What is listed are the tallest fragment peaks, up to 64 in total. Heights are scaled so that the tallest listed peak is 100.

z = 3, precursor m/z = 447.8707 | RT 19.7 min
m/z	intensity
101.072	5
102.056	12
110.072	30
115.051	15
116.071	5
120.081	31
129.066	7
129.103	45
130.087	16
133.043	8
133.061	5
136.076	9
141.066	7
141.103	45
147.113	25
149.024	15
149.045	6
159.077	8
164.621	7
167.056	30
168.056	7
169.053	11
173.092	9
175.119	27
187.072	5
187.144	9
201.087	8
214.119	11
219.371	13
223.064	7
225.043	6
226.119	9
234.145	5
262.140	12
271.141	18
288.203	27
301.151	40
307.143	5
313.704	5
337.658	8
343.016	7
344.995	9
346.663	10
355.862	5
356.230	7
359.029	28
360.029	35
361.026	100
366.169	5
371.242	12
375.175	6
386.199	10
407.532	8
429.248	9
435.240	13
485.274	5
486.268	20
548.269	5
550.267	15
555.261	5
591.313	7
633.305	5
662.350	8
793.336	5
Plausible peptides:
1) LK[+114.0429]EC[+57.0215]M[+15.9949]DM[+15.9949]LR 0.90
Modified residues: a diglycine remnant of ubiquitin on K2, carbamidomethylation on C4, oxidation on M5 and oxidation on M7 | Elemental formula: C52H92N16O19S3 | Theoretical neutral mass: 1340.5887 Da | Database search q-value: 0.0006 | Protein's organism: Homo sapiens | Precursor neutral mass: 1340.590 Da | Stretches of unproven order: L1-K2, C4-M5
Labelled peaks:
- y1 +R, 175.119
- y2 +L, 288.203
- y3 +M[+15.9949], 435.240
- y4 +D, 550.267
- b2 +LK[+114.0429], 356.230
- b3 +E, 485.274
- y3-CH4SO, 371.242
- y4-CH4SO, 486.268
- y5-CH4SO, 633.305
- y6-CH4SO, 793.336
- Imm-E, 102.056
- Imm-C(cam), 133.043

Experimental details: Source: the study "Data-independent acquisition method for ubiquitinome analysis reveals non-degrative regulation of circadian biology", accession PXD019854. This one is from Homo sapiens. The study develops a data-independent acquisition workflow for antibody-enriched diGly (ubiquitin remnant) peptides and applies it to TNF signaling and the circadian ubiquitinome in human cell lines. The sample: strain: U2OS; material: cells; treatment: MG132 (proteasome inhibitor); dose: 10 µM; time: 4 h; medium: DMEM with 10% fetal bovine serum; extract: diGly (K-ε-GG) antibody enrichment; fraction: pool P1. Proteins were proteolysed with trypsin. Acquisition details: instrument Q Exactive, fragmentation HCD.